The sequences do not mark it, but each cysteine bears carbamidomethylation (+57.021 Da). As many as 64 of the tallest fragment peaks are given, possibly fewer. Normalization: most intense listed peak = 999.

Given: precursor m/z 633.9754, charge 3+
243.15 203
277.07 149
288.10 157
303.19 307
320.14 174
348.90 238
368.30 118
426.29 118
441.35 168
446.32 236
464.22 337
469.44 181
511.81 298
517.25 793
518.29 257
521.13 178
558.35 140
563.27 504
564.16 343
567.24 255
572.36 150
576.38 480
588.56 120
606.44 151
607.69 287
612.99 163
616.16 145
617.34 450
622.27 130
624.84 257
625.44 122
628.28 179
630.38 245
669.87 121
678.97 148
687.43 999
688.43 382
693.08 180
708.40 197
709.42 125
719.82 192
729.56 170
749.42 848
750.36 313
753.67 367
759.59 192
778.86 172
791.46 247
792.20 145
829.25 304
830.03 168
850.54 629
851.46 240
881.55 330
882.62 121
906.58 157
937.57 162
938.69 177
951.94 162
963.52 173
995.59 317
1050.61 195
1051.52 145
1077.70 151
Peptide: IETVHQGGDITWVDDSK [99%]
PTMs: none; Molecular formula: C82H126N22O30; Monoisotopic mass: 1898.9010 Da; Mass error: +1.8 ppm; Bonds covered: 9 of 16; From protein: UDP-N-acetylmuramoylalanine--D-glutamate ligase (murD, A0A9X5LUX9); Order taken from the database: I1-E2, H5-Q6, G7-D9, D14-K17
Peaks accounted for: 464.22 y4, 563.27 y5, 749.42 y6, 850.54 y7, 963.52 y8, 729.56 y13++, 778.86 y14++, 829.25 y15++, 243.15 b2, 708.40 b6, 937.57 b9, 469.44 b9++, 1050.61 b10, 576.38 b11++, 628.28 parent-H2O+++, 750.36 y6 isotope, 851.46 y7 isotope, 1051.52 b10 isotope

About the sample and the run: The sample originates from Cutibacterium granulosum DSM 20700. The enzyme used for digestion was trypsin. Instrument used: Orbitrap Fusion Lumos. Fragmentation used: CID. Fragment masses are of low resolution, good to about 0.5 m/z.